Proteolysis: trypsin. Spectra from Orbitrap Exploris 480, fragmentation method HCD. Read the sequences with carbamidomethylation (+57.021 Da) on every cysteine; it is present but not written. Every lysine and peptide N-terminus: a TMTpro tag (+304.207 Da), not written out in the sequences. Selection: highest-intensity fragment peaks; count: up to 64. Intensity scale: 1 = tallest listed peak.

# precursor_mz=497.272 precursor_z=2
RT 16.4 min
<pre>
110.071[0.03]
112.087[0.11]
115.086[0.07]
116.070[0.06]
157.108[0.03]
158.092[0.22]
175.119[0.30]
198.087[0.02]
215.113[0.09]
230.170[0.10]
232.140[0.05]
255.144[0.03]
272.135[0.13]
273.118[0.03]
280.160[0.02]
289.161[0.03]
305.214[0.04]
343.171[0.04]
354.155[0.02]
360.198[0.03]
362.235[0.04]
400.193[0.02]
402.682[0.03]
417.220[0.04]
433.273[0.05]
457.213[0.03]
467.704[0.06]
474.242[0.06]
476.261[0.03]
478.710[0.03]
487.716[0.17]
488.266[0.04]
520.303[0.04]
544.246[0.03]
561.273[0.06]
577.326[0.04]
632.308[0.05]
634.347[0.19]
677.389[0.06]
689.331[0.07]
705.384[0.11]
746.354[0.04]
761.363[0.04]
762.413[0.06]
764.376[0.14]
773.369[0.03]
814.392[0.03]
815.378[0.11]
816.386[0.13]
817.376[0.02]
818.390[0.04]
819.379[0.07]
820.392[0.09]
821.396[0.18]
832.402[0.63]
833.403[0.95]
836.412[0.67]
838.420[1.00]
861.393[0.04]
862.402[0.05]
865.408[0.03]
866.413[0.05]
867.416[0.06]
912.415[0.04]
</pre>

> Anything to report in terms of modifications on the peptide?
No, there is none to report.

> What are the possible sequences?
GASGGAGGR
Confidence: near certain
Other possibilities: none

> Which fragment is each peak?
175.119: y1
232.140: y2
289.161: y3
360.198: y4
417.220: y5
474.242: y6
561.273: y7
632.308: y8
362.235: b1
433.273: b2
520.303: b3
577.326: b4
634.347: b5
705.384: b6
157.108: y1-H2O
158.092: y1-NH3
215.113: y2-NH3
272.135: y3-NH3
343.171: y4-NH3
400.193: y5-NH3
457.213: y6-NH3
544.246: y7-NH3
677.389: a6
488.266: prec-H2O 2+
273.118: int. ASGG
112.087: imm. R-NH3
305.214: whole tag

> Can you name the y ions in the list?
y1, y2, y3, y4, y5, y6, y7 and y8.

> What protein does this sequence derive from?
TSC22 domain family protein 4 (TSC22D4, Q9Y3Q8), residues 114 to 122.